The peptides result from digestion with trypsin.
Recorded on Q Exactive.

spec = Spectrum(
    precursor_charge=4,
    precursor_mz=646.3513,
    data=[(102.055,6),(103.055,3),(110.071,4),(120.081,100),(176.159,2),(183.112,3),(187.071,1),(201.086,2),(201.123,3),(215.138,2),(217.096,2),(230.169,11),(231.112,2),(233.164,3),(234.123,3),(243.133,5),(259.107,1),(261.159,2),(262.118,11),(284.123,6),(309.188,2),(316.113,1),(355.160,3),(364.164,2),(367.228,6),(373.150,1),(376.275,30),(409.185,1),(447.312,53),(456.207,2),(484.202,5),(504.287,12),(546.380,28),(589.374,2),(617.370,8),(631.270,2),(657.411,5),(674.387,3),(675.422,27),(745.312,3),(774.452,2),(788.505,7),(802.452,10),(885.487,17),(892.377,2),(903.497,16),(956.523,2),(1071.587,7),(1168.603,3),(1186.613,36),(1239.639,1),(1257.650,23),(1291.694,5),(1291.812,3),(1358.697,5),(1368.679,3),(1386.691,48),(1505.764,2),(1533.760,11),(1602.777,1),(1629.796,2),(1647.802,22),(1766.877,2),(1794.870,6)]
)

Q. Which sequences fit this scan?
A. [+229.1629]-HHIGQTPADAEFNFLEVAK[+229.1629]
Probability: 99%

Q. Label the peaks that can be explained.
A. 102.055 [imm E], 110.071 [imm H], 120.081 [imm F], 187.071 [internal AD], 201.086 [internal AE], 215.138 [internal LE-CO], 230.169 [tag ion], 233.164 [internal FL-CO], 234.123 [internal FN-CO], 243.133 [internal LE], 261.159 [internal FL], 262.118 [internal FN], 284.123 [internal PAD], 309.188 [b3(2+)], 316.113 [internal DAE], 355.160 [internal PADA], 367.228 [b1], 376.275 [y1], 409.185 [internal FNF], 447.312 [y2], 484.202 [internal PADAE], 504.287 [b2], 546.380 [y3], 589.374 [a3], 617.370 [b3], 631.270 [internal PADAEF], 657.411 [y4-H2O], 674.387 [b4], 675.422 [y4], 774.452 [a5], 788.505 [y5], 802.452 [b5], 885.487 [b6-H2O], 903.497 [b6], 1071.587 [b8], 1168.603 [b9-H2O], 1186.613 [b9], 1239.639 [b10-H2O], 1257.650 [b10], 1291.694 [precursor(2+)], 1358.697 [a11], 1368.679 [b11-H2O], 1386.691 [b11], 1505.764 [a12], 1533.760 [b12], 1629.796 [b13-H2O], 1647.802 [b13], 1766.877 [a14], 1794.870 [b14]

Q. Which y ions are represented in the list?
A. y1, y2, y3, y4 and y5.

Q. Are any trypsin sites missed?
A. It has none.

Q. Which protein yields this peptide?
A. protein-tyrosine-phosphatase (NEMVEDRAFT_v1g182236, A7RUW8), residues 206 to 224.